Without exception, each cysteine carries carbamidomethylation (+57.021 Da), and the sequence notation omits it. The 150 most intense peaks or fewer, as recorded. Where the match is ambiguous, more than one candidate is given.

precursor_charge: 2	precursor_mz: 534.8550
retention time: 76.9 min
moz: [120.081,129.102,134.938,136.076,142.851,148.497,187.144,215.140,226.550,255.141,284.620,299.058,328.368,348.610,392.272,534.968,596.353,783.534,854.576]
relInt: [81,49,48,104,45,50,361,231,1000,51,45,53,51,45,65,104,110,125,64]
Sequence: TLAPLVTILK (tentative)
Measured neutral mass: 1067.695 Da
Fragment assignments:
129.102  y1-H2O
187.144  a2
215.140  b2
392.272  y7^2
783.534  y7
854.576  y8

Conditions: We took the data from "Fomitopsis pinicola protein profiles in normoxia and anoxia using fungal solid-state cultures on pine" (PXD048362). Organism: Fomitopsis pinicola. Proteolytic enzyme: trypsin. What were the spectra measured on? Orbitrap Exploris 480.